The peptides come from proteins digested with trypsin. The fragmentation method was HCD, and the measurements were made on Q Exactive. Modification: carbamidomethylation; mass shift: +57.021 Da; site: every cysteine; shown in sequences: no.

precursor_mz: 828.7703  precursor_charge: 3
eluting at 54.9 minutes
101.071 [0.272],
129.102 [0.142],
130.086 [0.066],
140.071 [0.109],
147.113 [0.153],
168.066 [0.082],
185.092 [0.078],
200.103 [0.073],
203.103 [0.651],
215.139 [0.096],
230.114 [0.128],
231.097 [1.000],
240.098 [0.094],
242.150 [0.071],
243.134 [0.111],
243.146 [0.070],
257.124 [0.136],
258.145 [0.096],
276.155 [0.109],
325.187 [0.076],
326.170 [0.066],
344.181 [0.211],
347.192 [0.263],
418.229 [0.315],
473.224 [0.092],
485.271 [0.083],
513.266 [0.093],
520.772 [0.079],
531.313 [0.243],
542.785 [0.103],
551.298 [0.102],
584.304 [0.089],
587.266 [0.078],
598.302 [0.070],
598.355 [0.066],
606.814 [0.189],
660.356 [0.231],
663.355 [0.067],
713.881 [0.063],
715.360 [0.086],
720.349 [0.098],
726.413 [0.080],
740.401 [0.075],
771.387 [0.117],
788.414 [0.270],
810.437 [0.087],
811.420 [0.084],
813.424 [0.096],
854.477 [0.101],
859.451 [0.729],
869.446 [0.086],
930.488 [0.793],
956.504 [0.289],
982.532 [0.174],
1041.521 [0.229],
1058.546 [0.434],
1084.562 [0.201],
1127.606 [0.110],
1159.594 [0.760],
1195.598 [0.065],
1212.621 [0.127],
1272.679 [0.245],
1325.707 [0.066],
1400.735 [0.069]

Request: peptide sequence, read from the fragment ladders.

Precursor (3+) at m/z 828.7703: neutral mass 2483.289 Da.

The y series is read from the C-terminus and starts from water plus a proton (19.018):
y1 147.113: +128.095 = K
y2 276.155: +129.042 = E
y3 347.192: +71.037 = A
y4 418.229: +71.037 = A
y5 531.313: +113.084 = L/I
y6 660.356: +129.043 = E
y7 788.414: +128.058 = Q
y8 859.451: +71.037 = A
y9 930.488: +71.037 = A
y10 1058.546: +128.058 = Q
y11 1159.594: +101.048 = T
y12 1272.679: +113.085 = L/I
y13 1400.735: +128.056 = Q
Remainder from the last y ion to MH+: 1083.56 = a gap, left open

The b series goes from the N-terminus, and its starting value is a proton (1.007):
b2 231.097: +230.090 = a gap that fits E + T, or M + V (order open)
b3 344.181: +113.084 = L/I
b4 473.224: +129.043 = E
b5 587.266: +114.042 = N
b6 715.360: +128.094 = K
b8 956.504: +241.144 = a gap that fits L/I + Q (order open)
b9 1084.562: +128.058 = Q
b10 1212.621: +128.059 = Q
b11 1325.707: +113.086 = L/I

What the steps support is [230.090]LENK[241.144]QQLTQAAQELAAEK; they leave the rest open. Mass does not tell L from I, so L stands for either.

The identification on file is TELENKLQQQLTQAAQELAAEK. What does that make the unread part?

TE accounts for the 230.090 gap (calc. 230.090).
LQ accounts for the 241.144 gap (calc. 241.143).
Peptide mass: 2483.287 Da (calculated).

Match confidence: almost certain
Fragment ions: 101.07 (imm(Q)) | 129.10 (y1-H2O) | 130.09 (y1-NH3) | 147.11 (y1) | 200.10 (internal QA) | 203.10 (a2) | 215.14 (internal LT) | 230.11 (internal TQ) | 231.10 (b2) | 242.15 (internal LQ) | 243.13 (internal EL) | 243.15 (internal NK) | 257.12 (internal QQ) | 258.15 (y2-H2O) | 276.16 (y2) | 326.17 (b3-H2O) | 344.18 (b3) | 347.19 (y3) | 418.23 (y4) | 473.22 (b4) | 485.27 (internal LENK) | 520.77 (y10-H2O²⁺) | 531.31 (y5) | 542.79 (b9²⁺) | 587.27 (b5) | 598.30 (b10-NH3²⁺) | 606.81 (b10²⁺) | 660.36 (y6) | 663.36 (b11²⁺) | 713.88 (b12²⁺) | 715.36 (b6) | 771.39 (y7-NH3) | 788.41 (y7) | 810.44 (b7-H2O) | 811.42 (b7-NH3) | 813.42 (b14²⁺) | 859.45 (y8) | 930.49 (y9) | 956.50 (b8) | 1041.52 (y10-NH3) | 1058.55 (y10) | 1084.56 (b9) | 1127.61 (y20²⁺) | 1159.59 (y11) | 1195.60 (b10-NH3) | 1212.62 (b10) | 1272.68 (y12) | 1325.71 (b11) | 1400.74 (y13)